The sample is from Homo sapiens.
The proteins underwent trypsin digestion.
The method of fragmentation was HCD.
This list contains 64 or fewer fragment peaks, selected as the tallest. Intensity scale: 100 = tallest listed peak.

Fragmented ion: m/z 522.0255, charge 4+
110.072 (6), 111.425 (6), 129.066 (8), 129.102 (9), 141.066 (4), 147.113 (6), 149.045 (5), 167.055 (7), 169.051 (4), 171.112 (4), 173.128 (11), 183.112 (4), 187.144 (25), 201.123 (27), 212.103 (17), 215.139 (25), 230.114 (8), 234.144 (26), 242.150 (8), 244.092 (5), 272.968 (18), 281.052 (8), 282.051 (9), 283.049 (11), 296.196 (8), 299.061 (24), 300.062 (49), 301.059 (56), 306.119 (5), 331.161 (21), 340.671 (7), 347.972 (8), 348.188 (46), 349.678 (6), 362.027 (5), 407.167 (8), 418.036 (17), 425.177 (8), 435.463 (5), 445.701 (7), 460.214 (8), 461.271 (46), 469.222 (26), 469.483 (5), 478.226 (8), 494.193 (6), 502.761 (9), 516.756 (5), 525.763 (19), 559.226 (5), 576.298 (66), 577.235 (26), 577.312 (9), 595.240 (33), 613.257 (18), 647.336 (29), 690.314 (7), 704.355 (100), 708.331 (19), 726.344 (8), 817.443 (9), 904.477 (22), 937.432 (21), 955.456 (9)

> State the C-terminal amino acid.
Lysine (K)

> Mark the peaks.
y(7) = 704.355, y(5) = 576.298, y(3) = 348.188, y(4) = 461.271, b(6)-18 = 595.240, y(6) = 647.336, internal LS = 201.123, b(9)-18^2 = 469.222, y(2) = 234.144, internal TI-28 = 187.144, internal TI = 215.139, y(9) = 904.477, b(9)-18 = 937.432, y(3)-17 = 331.161, b(10)-18^2 = 525.763, b(7)-18 = 708.331, b(6) = 613.257, internal QT-18 = 212.103, internal LS-28 = 173.128, b(9) = 955.456, y(8) = 817.443, y(1)-18 = 129.102, internal GA = 129.066, internal IQ = 242.150, b(4)-18 = 407.167, internal QT = 230.114, b(9)^2 = 478.226, b(7) = 726.344, b(4) = 425.177, immonium H = 110.072, b(5)-18 = 494.193, y(1) = 147.113, b(3)-18 = 306.119, internal GAD = 244.092, internal LG = 171.112, internal LS-18 = 183.112

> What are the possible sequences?
- EGHTSTIQTLLSLGADINSK, probability 99%